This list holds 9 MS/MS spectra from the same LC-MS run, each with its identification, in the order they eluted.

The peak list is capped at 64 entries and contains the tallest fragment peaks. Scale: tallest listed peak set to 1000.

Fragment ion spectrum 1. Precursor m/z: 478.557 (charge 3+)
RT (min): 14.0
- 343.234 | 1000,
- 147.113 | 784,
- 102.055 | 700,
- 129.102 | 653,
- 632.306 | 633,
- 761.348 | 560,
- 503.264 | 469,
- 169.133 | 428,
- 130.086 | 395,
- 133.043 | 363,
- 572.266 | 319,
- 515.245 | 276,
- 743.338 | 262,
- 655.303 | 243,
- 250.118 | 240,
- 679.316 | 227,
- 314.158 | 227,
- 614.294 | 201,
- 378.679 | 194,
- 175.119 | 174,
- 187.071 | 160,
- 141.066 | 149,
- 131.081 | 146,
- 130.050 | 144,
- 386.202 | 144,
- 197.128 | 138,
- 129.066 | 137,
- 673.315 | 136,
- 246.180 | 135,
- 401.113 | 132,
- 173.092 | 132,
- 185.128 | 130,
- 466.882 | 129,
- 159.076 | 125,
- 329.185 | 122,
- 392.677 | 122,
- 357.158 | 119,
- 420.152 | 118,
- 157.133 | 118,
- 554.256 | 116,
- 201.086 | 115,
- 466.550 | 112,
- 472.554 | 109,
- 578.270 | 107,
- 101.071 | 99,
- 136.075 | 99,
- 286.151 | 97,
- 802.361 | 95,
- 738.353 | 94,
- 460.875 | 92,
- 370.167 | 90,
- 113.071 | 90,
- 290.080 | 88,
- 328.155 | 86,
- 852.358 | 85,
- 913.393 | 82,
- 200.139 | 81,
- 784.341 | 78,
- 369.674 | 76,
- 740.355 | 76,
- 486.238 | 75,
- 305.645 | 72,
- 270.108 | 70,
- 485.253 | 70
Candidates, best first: {"KAEGEGTEEC(+57.02)PVK": "very strong"}
Explained peaks: 343.234 (y3); 147.113 (y1); 102.055 (imm. E); 129.102 (y1-H2O); 632.306 (y5); 761.348 (y6); 503.264 (y4); 169.133 (int(PV-CO)); 130.086 (y1-NH3); 133.043 (imm. C(cam)); 572.266 (b6); 515.245 (b5); 743.338 (y6-H2O); 655.303 (b7-H2O); 614.294 (y5-H2O); 187.071 (int(EG)); 141.066 (int(GT-H2O)); 131.081 (int(GT-CO)); 386.202 (b4); 197.128 (int(PV)); 673.315 (b7); 246.180 (y2); 173.092 (int(AE-CO)); 159.076 (int(GT)); 329.185 (b3); 392.677 (b8-H2O^2); 357.158 (int(C(+57.02)PV)); 554.256 (b6-H2O); 201.086 (int(AE)); 472.554 (parent-H2O^3); 802.361 (b8); 290.080 (int(EC(+57.02))); 328.155 (b7-H2O^2); 913.393 (b9-H2O); 200.139 (b2); 784.341 (b8-H2O); 486.238 (y4-NH3); 485.253 (y4-H2O)

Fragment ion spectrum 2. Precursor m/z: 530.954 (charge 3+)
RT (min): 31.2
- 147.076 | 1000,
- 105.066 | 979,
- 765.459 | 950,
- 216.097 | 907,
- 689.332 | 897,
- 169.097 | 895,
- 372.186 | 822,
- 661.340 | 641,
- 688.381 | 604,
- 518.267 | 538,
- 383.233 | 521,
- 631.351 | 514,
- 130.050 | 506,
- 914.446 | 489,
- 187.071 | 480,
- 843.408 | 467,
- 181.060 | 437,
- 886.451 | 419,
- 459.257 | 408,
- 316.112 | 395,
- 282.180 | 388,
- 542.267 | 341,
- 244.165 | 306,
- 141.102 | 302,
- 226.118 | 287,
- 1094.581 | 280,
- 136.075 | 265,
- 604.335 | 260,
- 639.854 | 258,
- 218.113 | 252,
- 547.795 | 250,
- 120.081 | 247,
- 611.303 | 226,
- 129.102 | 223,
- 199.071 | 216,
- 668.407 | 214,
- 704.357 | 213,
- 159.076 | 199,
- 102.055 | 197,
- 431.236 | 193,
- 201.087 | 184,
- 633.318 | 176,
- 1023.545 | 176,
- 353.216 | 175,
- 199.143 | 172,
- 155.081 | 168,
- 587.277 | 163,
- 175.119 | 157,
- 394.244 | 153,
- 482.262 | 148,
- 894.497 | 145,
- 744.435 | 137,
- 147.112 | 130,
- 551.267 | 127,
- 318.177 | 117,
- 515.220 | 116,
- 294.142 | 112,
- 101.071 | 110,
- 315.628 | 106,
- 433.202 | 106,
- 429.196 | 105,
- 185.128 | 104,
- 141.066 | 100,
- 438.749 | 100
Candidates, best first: {"SQPAIAEEPPAKQPK": "very strong"}
Explained peaks: 765.459 (y7); 216.097 (b2); 688.381 (y13^2); 383.233 (y7^2); 459.257 (y13^3); 282.180 (int(PAI)); 244.165 (y2); 1094.581 (y10); 604.335 (y11^2); 639.854 (y12^2); 547.795 (y10^2); 611.303 (int(PAIAEE)); 129.102 (y1-H2O); 199.071 (b2-NH3); 668.407 (y6); 102.055 (imm. E); 1023.545 (y9); 353.216 (int(PAIA)); 394.244 (int(PPAK)); 482.262 (int(PAIAE)); 894.497 (y8); 147.112 (y1); 101.071 (imm. Q); 438.749 (y8-H2O^2)
Likely interfering peptide: GEEIISGAQR (2+), giving 175.119 (y1); 187.071 (b2); 316.112 (b3); 429.196 (b4); 431.236 (y4); 518.267 (y5); 631.351 (y6); 744.435 (y7)

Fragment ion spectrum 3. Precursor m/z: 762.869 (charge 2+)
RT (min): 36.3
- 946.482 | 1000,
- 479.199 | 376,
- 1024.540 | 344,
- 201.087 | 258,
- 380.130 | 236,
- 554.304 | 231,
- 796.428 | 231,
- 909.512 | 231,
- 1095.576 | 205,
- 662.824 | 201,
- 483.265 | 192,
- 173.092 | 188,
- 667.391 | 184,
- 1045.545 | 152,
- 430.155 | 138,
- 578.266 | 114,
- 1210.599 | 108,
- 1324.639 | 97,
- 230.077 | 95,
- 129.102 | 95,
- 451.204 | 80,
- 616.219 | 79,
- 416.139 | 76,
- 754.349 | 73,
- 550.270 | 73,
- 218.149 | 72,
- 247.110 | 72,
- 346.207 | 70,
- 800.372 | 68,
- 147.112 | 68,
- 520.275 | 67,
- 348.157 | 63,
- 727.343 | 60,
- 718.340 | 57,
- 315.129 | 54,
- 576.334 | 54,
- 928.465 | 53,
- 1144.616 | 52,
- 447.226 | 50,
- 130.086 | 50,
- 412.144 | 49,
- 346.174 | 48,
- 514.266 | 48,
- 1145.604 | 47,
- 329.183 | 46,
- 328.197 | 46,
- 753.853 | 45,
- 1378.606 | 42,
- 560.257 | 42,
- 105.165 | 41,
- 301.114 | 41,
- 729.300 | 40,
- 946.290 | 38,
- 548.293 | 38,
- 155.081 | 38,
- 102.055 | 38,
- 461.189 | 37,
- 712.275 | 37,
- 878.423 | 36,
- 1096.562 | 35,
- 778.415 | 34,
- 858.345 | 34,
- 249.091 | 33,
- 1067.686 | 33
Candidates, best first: {"AENDADLEIAHQAK": "very strong"}
Explained peaks: 1024.540 (y9); 201.087 (b2); 554.304 (y5); 796.428 (y7); 909.512 (y8); 1095.576 (y10); 662.824 (y12^2); 483.265 (y4); 173.092 (a2); 667.391 (y6); 430.155 (b4); 1210.599 (y11); 1324.639 (y12); 230.077 (int(ND)); 129.102 (y1-H2O); 616.219 (b6); 416.139 (int(NDAD)); 754.349 (parent-NH3^2); 218.149 (y2); 346.207 (y3); 147.112 (y1); 727.343 (y13^2); 718.340 (y13-H2O^2); 315.129 (b3); 130.086 (y1-NH3); 412.144 (b4-H2O); 329.183 (y3-NH3); 328.197 (y3-H2O); 753.853 (parent-H2O^2); 1378.606 (b13); 301.114 (int(NDA)); 729.300 (b7); 548.293 (y10^2); 102.055 (imm. E); 712.275 (b7-NH3); 778.415 (y7-H2O); 858.345 (b8)
Likely interfering peptide: M(+15.99)TMVVPGTDDSVKK (2+), giving 249.091 (b2); 380.130 (b3); 479.199 (b4); 576.334 (y5); 578.266 (b5); 946.482 (y9); 1045.545 (y10); 1144.616 (y11)

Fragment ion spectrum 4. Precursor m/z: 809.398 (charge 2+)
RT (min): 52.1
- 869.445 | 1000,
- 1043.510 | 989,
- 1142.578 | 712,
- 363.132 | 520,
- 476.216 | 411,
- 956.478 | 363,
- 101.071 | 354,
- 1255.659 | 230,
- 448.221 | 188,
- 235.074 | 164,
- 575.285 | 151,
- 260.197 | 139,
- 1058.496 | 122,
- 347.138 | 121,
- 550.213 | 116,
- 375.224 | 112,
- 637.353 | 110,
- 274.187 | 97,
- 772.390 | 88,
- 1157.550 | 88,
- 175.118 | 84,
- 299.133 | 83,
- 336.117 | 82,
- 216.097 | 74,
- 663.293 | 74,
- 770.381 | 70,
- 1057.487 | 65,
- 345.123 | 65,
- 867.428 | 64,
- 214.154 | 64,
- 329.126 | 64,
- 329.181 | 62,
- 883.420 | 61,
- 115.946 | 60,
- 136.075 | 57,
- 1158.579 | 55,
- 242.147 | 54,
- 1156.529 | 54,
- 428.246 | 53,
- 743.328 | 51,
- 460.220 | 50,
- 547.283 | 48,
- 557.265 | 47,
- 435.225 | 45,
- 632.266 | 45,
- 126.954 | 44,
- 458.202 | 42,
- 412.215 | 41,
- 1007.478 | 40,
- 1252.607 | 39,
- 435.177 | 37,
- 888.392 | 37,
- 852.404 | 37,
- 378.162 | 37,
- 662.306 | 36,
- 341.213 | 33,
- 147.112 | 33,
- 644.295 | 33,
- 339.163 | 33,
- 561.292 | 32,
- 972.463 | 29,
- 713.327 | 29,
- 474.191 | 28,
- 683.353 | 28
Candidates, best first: {"M(+15.99)SQIVSSPPNTGEVR": "very strong"}
Explained peaks: 869.445 (y8); 1043.510 (y10); 1142.578 (y11); 363.132 (b3); 476.216 (b4); 956.478 (y9); 101.071 (imm. Q); 1255.659 (y12); 448.221 (a4); 235.074 (b2); 575.285 (b5); 274.187 (y2); 772.390 (y7); 175.118 (y1); 299.133 (b3-CH4SO); 216.097 (int(SQ)); 1057.487 (b10); 345.123 (b3-H2O); 214.154 (int(QI-CO)); 329.181 (int(SQI)); 242.147 (int(QI)); 435.225 (y8^2); 458.202 (b4-H2O); 412.215 (b4-CH4SO); 561.292 (y5); 683.353 (y13-H2O^2)

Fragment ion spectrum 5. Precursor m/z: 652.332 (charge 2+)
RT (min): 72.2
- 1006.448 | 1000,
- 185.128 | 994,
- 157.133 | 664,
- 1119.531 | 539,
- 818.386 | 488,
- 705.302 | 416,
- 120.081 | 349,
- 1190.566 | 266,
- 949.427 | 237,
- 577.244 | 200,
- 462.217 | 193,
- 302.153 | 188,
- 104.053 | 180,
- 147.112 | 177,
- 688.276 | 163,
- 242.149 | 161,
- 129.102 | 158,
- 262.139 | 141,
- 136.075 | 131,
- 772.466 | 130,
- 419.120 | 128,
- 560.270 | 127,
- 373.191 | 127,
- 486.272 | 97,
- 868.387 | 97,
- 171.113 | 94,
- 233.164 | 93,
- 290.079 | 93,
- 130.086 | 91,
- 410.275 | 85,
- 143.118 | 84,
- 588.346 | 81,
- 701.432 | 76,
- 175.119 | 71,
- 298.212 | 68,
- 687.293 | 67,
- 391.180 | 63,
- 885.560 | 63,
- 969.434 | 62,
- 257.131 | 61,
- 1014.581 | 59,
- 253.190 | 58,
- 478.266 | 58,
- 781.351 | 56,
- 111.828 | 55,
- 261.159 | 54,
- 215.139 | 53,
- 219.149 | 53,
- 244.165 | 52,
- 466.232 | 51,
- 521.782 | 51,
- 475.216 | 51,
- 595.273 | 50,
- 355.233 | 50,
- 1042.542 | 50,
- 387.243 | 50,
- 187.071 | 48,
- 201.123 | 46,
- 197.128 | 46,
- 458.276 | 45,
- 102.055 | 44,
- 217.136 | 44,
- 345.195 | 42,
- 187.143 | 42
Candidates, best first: {"IALGMIQDAEDK": "very strong"}
Explained peaks: 1006.448 (y9); 185.128 (b2); 157.133 (a2); 1119.531 (y10); 818.386 (y7); 705.302 (y6); 1190.566 (y11); 949.427 (y8); 577.244 (y5); 462.217 (y4); 302.153 (int(LGM)); 104.053 (imm. M); 147.112 (y1); 688.276 (y6-NH3); 242.149 (int(IQ)); 129.102 (y1-H2O); 262.139 (y2); 560.270 (y10^2); 373.191 (int(MIQ)); 486.272 (b5); 171.113 (int(LG)); 130.086 (y1-NH3); 143.118 (int(LG-CO)); 298.212 (b3); 687.293 (y6-H2O); 391.180 (y3); 475.216 (y8^2); 355.233 (b4); 187.071 (int(DA)); 458.276 (a5); 102.055 (imm. E)

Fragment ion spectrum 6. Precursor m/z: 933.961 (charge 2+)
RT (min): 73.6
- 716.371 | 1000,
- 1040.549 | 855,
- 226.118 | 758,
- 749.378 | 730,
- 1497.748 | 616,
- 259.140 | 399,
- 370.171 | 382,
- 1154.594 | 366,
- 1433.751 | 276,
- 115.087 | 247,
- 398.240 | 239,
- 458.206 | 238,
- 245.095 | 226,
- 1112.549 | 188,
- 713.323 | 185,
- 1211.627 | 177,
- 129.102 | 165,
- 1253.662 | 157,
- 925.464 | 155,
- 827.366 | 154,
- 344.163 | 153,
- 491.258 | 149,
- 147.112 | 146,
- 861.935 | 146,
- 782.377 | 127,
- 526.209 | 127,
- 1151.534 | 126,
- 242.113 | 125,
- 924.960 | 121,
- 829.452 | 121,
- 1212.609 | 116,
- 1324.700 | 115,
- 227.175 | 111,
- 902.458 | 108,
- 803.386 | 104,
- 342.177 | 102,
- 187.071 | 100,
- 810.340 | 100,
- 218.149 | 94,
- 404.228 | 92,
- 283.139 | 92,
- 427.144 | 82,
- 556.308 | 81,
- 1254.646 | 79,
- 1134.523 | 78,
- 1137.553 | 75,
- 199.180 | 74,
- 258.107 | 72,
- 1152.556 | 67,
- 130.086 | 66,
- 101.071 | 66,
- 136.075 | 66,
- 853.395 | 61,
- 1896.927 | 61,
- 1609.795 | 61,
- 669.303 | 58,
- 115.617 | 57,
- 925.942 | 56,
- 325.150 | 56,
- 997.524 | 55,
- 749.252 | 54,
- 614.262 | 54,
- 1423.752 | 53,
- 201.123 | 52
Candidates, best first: {"SGPQPM(+15.99)VNPNLPGASWAK": "very strong"}
Explained peaks: 716.371 (y7); 1040.549 (y10); 226.118 (int(PQ)); 749.378 (y14^2); 1497.748 (y14); 370.171 (b4); 1154.594 (y11); 1433.751 (y14-CH4SO); 458.206 (int(PM(+15.99)VN)); 245.095 (int(PM(+15.99))); 713.323 (b7); 129.102 (y1-H2O); 1253.662 (y12); 925.464 (parent-H2O^2 13C); 827.366 (b8); 344.163 (int(PM(+15.99)V)); 491.258 (y4); 147.112 (y1); 861.935 (y16^2); 242.113 (b3); 924.960 (parent-H2O^2); 829.452 (y8); 342.177 (a4); 810.340 (b8-NH3); 218.149 (y2); 404.228 (y3); 283.139 (int(GPQ)); 1134.523 (b11-NH3); 130.086 (y1-NH3); 101.071 (imm. Q); 669.303 (int(PM(+15.99)VNPN)); 614.262 (b6); 201.123 (y2-NH3)

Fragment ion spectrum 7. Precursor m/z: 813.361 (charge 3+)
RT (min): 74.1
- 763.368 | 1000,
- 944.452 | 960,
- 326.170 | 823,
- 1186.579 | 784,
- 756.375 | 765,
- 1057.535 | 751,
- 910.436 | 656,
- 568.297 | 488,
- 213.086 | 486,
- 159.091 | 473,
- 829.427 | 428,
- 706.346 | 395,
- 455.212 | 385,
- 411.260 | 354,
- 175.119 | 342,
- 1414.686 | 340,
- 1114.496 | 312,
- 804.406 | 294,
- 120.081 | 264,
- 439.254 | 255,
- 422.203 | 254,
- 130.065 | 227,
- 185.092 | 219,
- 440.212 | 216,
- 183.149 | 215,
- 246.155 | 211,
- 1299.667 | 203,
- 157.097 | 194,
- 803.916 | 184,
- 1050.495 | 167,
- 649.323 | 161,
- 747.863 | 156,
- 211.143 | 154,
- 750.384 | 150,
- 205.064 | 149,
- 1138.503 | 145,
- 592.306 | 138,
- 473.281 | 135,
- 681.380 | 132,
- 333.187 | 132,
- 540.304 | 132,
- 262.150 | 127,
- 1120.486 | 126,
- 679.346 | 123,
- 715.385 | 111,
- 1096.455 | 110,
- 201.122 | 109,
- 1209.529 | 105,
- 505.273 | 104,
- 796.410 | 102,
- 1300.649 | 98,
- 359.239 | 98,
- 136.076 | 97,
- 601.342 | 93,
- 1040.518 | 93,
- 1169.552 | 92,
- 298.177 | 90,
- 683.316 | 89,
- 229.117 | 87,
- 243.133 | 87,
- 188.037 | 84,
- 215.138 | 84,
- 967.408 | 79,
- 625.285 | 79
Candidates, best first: {"SPPSAPAAAADDSWGM(+15.99)FGGGSTAASR": "very strong"}
Explained peaks: 763.368 (y9); 910.436 (y10); 159.091 (imm. W); 706.346 (y8); 175.119 (y1); 1114.496 (y12); 120.081 (imm. F); 422.203 (b5-H2O); 185.092 (b2); 440.212 (b5); 157.097 (a2); 1050.495 (y12-CH4SO); 649.323 (y7); 750.384 (b9); 1138.503 (b13); 592.306 (y6); 333.187 (y3); 262.150 (y2); 1120.486 (b13-H2O); 679.346 (b8); 505.273 (y5)

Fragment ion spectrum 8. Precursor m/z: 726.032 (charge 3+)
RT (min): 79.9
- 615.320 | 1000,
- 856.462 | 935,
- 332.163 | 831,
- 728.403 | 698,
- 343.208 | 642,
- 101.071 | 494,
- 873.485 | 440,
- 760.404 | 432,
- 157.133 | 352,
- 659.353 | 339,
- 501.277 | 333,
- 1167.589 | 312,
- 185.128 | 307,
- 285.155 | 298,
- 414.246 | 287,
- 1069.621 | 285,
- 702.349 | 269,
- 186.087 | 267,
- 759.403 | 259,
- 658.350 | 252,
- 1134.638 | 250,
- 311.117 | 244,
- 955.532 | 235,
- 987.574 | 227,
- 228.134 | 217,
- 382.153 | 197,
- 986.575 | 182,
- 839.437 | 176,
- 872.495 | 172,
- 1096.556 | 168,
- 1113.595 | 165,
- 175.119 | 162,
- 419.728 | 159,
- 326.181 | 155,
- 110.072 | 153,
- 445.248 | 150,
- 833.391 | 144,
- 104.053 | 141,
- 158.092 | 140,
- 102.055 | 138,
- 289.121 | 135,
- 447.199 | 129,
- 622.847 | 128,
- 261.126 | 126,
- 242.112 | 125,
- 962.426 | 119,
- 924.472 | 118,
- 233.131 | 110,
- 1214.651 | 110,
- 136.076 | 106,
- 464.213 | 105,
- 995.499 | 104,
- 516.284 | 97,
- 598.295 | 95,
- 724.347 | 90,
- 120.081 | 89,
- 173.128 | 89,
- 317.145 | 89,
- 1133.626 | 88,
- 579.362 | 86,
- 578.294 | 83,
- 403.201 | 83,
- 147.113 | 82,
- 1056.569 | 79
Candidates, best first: {"AIM(+15.99)IADAMETGTVQINSAPAR": "very strong"}
Explained peaks: 615.320 (y6); 856.462 (y8); 332.163 (b3); 728.403 (y7); 343.208 (y3); 101.071 (imm. Q); 157.133 (a2); 501.277 (y5); 185.128 (b2); 414.246 (y4); 702.349 (b7); 955.532 (y9); 228.134 (int(VQ)); 839.437 (y8-NH3); 1113.595 (y11); 175.119 (y1); 419.728 (y8-H2O^2); 326.181 (y3-NH3); 445.248 (b4); 833.391 (b8); 104.053 (imm. M); 158.092 (y1-NH3); 102.055 (imm. E); 261.126 (int(IM(+15.99))); 962.426 (b9); 233.131 (int(IM(+15.99)-CO)); 1214.651 (y12); 516.284 (b5); 598.295 (y6-NH3); 1056.569 (y10)
Likely interfering peptide: TSQFLLTPIDASR (2+), giving 317.145 (b3); 464.213 (b4); 658.350 (y6); 759.403 (y7)

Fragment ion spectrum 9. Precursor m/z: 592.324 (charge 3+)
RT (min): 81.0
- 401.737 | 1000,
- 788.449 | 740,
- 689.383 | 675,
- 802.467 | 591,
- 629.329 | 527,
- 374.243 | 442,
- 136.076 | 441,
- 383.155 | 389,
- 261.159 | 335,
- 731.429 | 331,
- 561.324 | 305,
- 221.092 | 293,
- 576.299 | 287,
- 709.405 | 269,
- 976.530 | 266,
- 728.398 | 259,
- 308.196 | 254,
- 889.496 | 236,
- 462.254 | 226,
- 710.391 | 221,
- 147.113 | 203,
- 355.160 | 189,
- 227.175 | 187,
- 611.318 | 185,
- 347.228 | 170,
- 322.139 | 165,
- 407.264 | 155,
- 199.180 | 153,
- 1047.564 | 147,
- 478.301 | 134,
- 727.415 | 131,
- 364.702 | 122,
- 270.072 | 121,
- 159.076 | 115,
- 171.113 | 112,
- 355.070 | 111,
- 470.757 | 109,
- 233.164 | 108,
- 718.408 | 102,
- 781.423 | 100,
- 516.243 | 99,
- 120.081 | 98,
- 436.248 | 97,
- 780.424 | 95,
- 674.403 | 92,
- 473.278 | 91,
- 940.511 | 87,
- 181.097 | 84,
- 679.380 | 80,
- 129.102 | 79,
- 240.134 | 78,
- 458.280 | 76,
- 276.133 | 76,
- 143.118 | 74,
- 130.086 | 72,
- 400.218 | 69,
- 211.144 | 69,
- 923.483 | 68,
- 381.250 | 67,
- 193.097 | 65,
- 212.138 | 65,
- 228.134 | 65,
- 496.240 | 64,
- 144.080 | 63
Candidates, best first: {"YGTPPIVASTGGLVDTVK": "very strong"}
Explained peaks: 788.449 (y8); 629.329 (b6); 136.076 (imm. Y); 731.429 (y7); 561.324 (y5); 221.092 (b2); 976.530 (y10); 728.398 (b7); 308.196 (int(PPI)); 889.496 (y9); 462.254 (y4); 710.391 (b7-H2O); 147.113 (y1); 611.318 (b6-H2O); 347.228 (y3); 322.139 (b3); 407.264 (int(PPIV)); 1047.564 (y11); 478.301 (int(PPIVA)); 727.415 (y15^2); 159.076 (int(GT)); 171.113 (int(VA)); 718.408 (y15-H2O^2); 781.423 (b8-H2O); 516.243 (b5); 436.248 (y9-H2O^2); 674.403 (y6); 129.102 (y1-H2O); 143.118 (int(VA-CO)); 130.086 (y1-NH3); 211.144 (int(PI)); 381.250 (int(PIVA)); 193.097 (a2); 228.134 (int(GGL))

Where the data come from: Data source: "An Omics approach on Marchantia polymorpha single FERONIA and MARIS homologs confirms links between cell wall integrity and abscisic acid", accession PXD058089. Species: Marchantia polymorpha. The sample: run type: fraction series; material: thallus with rhizoids; pooled conditions: Tak-1, Tak-2, Mpfer-1, Mpmri-1; extract: strong cation exchange fractionation; fraction: SCX fraction 5. The proteins underwent trypsin digestion. Spectra were recorded on Q Exactive Plus using HCD fragmentation.